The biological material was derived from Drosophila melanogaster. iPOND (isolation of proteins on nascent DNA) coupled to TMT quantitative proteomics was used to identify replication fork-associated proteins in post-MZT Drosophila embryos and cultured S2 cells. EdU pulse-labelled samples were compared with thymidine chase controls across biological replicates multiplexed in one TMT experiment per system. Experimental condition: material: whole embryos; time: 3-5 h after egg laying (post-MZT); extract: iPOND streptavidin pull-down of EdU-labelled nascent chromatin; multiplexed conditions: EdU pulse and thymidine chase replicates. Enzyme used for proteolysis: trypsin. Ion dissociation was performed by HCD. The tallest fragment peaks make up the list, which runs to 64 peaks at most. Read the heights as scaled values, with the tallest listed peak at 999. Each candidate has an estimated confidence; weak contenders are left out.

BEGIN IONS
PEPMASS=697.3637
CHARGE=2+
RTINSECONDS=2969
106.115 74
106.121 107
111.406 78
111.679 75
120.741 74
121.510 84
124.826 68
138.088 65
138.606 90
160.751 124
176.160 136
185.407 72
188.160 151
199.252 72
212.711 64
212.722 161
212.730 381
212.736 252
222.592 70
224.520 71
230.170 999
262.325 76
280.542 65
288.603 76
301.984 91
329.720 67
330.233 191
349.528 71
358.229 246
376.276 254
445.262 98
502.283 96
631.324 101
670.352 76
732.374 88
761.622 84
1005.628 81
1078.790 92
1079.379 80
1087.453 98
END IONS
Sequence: [TMT6plex]-QSGEEEEK[TMT6plex] [confident, 98%]
Molecular formula: C52[13C]8H98N12[15N]2O23; Theoretical neutral mass: 1392.7138 Da; Protein match: N-terminal amino-acid N(alpha)-acetyltransferase NatA (vnc, Q9VT75); Position in protein: 167-174; Taxon: Drosophila melanogaster; Observed mass: 1392.713 Da
Peak annotations: 230.17 whole tag | 330.23 a1 | 358.23 b1 | 376.28 y1 | 445.26 b2 | 502.28 b3 | 631.32 b4